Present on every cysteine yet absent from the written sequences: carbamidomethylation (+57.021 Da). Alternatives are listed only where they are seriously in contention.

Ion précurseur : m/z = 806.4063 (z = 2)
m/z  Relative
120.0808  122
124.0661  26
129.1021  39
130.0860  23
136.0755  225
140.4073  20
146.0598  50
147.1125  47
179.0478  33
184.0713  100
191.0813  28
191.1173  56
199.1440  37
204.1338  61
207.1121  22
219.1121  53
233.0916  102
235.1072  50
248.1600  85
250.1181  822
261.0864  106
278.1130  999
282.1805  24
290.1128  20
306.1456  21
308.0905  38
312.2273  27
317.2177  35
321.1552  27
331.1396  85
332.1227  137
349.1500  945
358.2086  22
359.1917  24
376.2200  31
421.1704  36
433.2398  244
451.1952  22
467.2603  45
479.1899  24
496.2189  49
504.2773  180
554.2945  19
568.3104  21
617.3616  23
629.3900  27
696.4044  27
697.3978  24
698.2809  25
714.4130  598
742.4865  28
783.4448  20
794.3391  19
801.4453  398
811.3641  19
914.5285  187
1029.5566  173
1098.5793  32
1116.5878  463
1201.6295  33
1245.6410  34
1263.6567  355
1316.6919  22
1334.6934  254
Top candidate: NYAFSDISPLAGQTK [50%]; or NYAFSDLSPLAGQTK [50%]
Leucine and isoleucine cannot be told apart here.
Precursor neutral mass: 1610.798 Da
Ion assignments, taking the likeliest candidate:
m/z 278.1130: b2
m/z 349.1500: b3
m/z 250.1181: a2
m/z 714.4130: y7
m/z 1116.5878: y11
m/z 801.4453: y8
m/z 1263.6567: y12
m/z 1334.6934: y13
m/z 433.2398: y4
m/z 136.0755: immonium Y
m/z 914.5285: y9
m/z 504.2773: y5
m/z 1029.5566: y10
m/z 332.1227: b3-NH3
m/z 120.0808: immonium F
m/z 261.0864: b2-NH3
m/z 331.1396: b3-H2O
m/z 248.1600: y2
m/z 191.1173: AF-CO internal
m/z 219.1121: AF internal
m/z 235.1072: YA internal
m/z 496.2189: b4
m/z 147.1125: y1
m/z 467.2603: PLAGQ internal
m/z 129.1021: y1-H2O
m/z 421.1704: AFSD internal
m/z 1245.6410: y12-H2O
m/z 1098.5793: y11-H2O
m/z 376.2200: y3
m/z 321.1552: a3
m/z 696.4044: y7-H2O
m/z 698.2809: b6
m/z 479.1899: b4-NH3
m/z 282.1805: PLA internal
m/z 359.1917: y3-NH3
m/z 130.0860: y1-NH3
m/z 617.3616: y6
m/z 358.2086: y3-H2O
m/z 207.1121: YA-CO internal
m/z 1316.6919: y13-H2O
m/z 568.3104: PLAGQT internal
m/z 306.1456: AFS internal
m/z 794.3391: b7-NH3
m/z 811.3641: b7

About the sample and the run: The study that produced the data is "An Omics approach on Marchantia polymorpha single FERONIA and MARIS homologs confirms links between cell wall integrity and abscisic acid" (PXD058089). The sample comes from Marchantia polymorpha. Conditions of this sample: run type: fraction series; material: thallus with rhizoids; pooled conditions: Tak-1, Tak-2, Mpfer-1, Mpmri-1; extract: strong cation exchange fractionation; fraction: SCX fraction 6. The digest was prepared with trypsin. Spectra were acquired by HCD fragmentation; the instrument was Q Exactive Plus.